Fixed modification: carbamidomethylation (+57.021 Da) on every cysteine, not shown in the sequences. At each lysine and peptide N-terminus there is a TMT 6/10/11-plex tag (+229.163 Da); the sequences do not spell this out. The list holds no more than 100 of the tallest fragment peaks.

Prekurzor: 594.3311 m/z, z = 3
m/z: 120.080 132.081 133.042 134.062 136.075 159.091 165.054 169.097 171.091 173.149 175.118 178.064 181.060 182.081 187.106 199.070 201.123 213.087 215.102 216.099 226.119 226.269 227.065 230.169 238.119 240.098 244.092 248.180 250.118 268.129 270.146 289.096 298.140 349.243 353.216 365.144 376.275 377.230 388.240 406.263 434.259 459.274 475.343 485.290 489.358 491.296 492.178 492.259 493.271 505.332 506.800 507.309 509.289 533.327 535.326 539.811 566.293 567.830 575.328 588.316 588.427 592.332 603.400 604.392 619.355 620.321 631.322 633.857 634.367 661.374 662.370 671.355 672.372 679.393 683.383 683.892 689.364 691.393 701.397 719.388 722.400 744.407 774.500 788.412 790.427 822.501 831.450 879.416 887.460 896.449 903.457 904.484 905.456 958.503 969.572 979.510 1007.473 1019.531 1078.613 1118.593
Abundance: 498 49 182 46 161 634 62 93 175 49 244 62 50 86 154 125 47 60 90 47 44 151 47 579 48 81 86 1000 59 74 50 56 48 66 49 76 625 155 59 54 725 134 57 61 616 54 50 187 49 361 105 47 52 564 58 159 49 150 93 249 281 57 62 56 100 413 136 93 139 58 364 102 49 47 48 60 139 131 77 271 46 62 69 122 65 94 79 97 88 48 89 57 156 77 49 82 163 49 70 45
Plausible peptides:
1. FDQVCQWVLK, probability 99%
Elemental formula: C77[13C]8H131N17[15N]2O20S | Monoisotopic mass: 1779.9748 Da | Share of listed intensity explained: 37% | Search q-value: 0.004 | Measured neutral mass: 1779.971 Da
Explained peaks: {"imm F": 120.080, "imm C(cam)": 133.042, "imm W": 159.091, "intact tag": 230.169, "a1": 349.243, "y1": 376.275, "b1": 377.230, "y2": 489.358, "b2": 492.259, "p-H2O^3": 588.316, "y3": 588.427, "a3": 592.332, "b3": 620.321, "a4": 691.393, "b4": 719.388, "y4": 774.500, "b5": 879.416, "b6": 1007.473}

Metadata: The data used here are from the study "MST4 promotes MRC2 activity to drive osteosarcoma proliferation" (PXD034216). Material from Homo sapiens was analysed. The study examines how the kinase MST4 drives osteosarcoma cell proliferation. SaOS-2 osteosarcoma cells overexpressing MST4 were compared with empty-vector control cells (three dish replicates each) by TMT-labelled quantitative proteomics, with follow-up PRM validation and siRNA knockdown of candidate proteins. Conditions of this sample: strain: SaOS-2; material: osteosarcoma cells; tmt mix: MST4 overexpression and empty vector control, three replicates each. Digestion: trypsin. Spectra were acquired by HCD fragmentation; the instrument was Orbitrap Fusion.